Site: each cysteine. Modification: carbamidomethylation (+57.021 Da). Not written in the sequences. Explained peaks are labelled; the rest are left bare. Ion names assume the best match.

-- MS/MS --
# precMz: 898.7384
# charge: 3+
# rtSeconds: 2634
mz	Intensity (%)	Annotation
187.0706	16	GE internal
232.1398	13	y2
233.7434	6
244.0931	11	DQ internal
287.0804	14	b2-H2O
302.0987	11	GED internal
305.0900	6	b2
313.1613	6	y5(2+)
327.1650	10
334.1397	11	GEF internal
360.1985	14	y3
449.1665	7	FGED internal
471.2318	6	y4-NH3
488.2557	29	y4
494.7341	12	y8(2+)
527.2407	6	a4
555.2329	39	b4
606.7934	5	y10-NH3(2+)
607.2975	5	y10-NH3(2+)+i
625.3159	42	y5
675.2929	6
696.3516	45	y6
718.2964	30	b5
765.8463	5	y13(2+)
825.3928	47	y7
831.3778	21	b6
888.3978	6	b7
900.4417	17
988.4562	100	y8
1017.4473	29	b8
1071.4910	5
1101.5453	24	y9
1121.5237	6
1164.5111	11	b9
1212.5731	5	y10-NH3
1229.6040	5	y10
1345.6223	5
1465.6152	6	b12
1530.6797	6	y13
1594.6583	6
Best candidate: [Carbamyl]-TCLHYLGEFGEDQIYEAHQQGR
Certainty: near certain, 99%
Elemental formula: C116H168N34O39S; Mass error: +0.2 ppm; Explained intensity: 91%; Cleavages seen: 16 of 21; Protein: Marginal zone B- and B1-cell-specific protein (MZB1, Q8WU39); Protein positions: 142-163; Species: Homo sapiens; Neutral mass: 2693.193 Da; Stretches of unproven order: T1-C2, L3-H4, G10-D12, G21-R22

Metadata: The sample was obtained from Homo sapiens. Cleaved with trypsin. Spectra were acquired by HCD fragmentation.